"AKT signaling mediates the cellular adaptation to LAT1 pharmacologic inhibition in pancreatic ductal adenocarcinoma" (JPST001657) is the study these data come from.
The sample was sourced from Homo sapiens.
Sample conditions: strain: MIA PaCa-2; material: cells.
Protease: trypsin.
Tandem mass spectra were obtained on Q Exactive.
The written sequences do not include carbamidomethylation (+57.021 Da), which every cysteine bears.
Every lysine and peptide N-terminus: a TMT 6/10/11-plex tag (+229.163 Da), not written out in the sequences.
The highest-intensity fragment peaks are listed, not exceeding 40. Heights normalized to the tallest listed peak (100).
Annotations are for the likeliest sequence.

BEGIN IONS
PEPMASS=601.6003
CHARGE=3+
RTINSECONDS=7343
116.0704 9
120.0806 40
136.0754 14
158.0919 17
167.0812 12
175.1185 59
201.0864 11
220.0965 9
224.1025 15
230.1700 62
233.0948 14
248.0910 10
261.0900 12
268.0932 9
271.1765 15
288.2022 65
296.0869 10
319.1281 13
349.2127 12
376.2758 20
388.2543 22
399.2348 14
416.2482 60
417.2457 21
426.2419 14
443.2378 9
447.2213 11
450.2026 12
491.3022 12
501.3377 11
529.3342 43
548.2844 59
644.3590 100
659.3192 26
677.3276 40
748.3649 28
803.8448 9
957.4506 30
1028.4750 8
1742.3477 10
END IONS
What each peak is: 644.3590 = b3 | 288.2022 = y2 | 230.1700 = cleaved tag | 416.2482 = b1 | 175.1185 = y1 | 548.2844 = y4 | 529.3342 = b2 | 677.3276 = y5 | 957.4506 = b6-98 | 748.3649 = y6 | 659.3192 = y5-18 | 388.2543 = a1 | 417.2457 = y3 | 158.0919 = y1-17 | 271.1765 = y2-17 | 233.0948 = int. EM-28 | 399.2348 = y3-18 | 261.0900 = int. EM | 201.0864 = int. AE | 501.3377 = a2
Candidate: WLDES(ph)DAEMELR
Confidence: 99%
Mods: phosphorylation on S5
Formula: C71[13C]4H117N17[15N]O29PS
Monoisotopic mass: 1801.7797 Da
Mass error: -0.3 ppm
Cleavages seen: 9 of 11
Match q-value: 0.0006
Species: Homo sapiens
Precursor neutral mass: 1801.779 Da
Order taken from the database: E4-D6